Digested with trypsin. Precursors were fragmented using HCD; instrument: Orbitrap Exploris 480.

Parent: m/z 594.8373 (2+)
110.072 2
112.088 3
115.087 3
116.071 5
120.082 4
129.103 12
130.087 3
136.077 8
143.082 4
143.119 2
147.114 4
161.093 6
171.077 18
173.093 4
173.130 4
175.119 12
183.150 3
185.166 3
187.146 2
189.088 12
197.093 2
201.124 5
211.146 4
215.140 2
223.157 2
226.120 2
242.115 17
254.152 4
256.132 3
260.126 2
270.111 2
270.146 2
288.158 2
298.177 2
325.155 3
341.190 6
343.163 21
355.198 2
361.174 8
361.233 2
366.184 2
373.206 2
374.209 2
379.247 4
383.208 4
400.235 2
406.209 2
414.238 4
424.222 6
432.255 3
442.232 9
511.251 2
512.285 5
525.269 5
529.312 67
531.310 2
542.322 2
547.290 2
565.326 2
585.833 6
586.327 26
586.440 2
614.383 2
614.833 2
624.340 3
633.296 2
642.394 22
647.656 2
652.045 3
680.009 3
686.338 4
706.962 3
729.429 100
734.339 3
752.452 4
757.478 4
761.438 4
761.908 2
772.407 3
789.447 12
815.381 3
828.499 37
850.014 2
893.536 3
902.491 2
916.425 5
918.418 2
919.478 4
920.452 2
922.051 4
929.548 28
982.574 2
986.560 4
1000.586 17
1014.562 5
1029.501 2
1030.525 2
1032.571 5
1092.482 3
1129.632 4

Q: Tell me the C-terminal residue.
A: Arginine (R).

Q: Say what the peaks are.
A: 729.429 is y7; 529.312 is y5; 828.499 is y8; 929.548 is y9; 586.327 is parent-NH3++; 642.394 is y6; 343.163 is b4-H2O; 171.077 is b2-H2O; 242.115 is b3-H2O; 1000.586 is y10; 175.119 is y1; 189.088 is b2; 442.232 is b5-H2O; 361.174 is b4; 585.833 is parent-H2O++; 161.093 is a2; 1014.562 is b11; 512.285 is y5-NH3; 201.124 is int TV; 986.560 is a11; 173.130 is int TV-CO; 211.146 is int LP; 173.093 is int TA; 432.255 is y4; 183.150 is int LP-CO; 112.088 is imm R-NH3; 270.146 is int TVS-H2O; 260.126 is b3; 355.198 is int PLSG; 982.574 is y10-H2O; 288.158 is int TVS; 298.177 is int SLP

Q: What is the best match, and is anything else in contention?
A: STATVSLPLSGR - 99%
Looks chimeric with: KHIPIYLTEDMVGHK (3+), giving 147.114 is y1; 379.247 is b3; 686.338 is y6; 752.452 is b6; 815.381 is y7; 916.425 is y8